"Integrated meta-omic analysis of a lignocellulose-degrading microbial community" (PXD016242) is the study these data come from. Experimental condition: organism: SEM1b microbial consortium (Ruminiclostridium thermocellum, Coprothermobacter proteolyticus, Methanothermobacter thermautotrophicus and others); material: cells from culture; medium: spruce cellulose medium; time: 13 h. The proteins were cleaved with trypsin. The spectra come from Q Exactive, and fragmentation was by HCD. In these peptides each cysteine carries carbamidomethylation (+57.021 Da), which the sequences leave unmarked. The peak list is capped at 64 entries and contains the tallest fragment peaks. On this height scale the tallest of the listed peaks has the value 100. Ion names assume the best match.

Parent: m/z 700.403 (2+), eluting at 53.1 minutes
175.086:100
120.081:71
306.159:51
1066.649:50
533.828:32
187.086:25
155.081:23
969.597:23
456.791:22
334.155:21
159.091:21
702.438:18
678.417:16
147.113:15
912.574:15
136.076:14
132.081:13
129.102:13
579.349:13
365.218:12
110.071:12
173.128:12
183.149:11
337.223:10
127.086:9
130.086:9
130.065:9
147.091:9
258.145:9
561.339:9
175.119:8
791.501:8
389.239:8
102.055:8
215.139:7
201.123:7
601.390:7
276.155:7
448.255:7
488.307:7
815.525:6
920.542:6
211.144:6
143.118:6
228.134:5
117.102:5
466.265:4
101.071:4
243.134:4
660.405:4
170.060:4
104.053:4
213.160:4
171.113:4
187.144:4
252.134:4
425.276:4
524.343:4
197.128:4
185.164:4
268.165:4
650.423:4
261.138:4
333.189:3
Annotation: 147.113 = y1, 276.155 = y2, 389.239 = y3, 488.307 = y4, 601.390 = y5, 702.438 = y6, 815.525 = y7, 912.574 = y8, 456.791 = y8^2+, 969.597 = y9, 1066.649 = y10, 533.828 = y10^2+, 334.155 = b2, 129.102 = y1-H2O, 130.086 = y1-NH3, 258.145 = y2-H2O, 306.159 = a2, 127.086 = internal-PG-CO, 155.081 = internal-PG, 183.149 = internal-PL-CO, 185.164 = internal-LV-CO, 187.144 = internal-LT-CO, 197.128 = internal-LT-H2O, 211.144 = internal-PL, 213.160 = internal-LV, 215.139 = internal-LT, 243.134 = internal-LE, 252.134 = internal-PGP, 268.165 = internal-GPL, 365.218 = internal-PGPL, 425.276 = internal-PLTL, 466.265 = internal-PGPLT, 524.343 = internal-PLTLV, 579.349 = internal-PGPLTL, 102.055 = imm. E, 120.081 = imm. F, 159.091 = imm. W
Sequence: FWPGPLTLVLEK
ID confidence: 0.99
Chemical formula: C70H106N14O16
Monoisotopic mass: 1398.7911 Da
Matched intensity: 63%
Backbone bonds with an ion: 10 of 11
From protein: Threonylcarbamoyl-AMP synthase (Cthe_2595, A3DIL6)
Residues: 94-105
Organism: Acetivibrio thermocellus
Neutral mass: 1398.791 Da
Order not fixed by the main ion series: F1-W2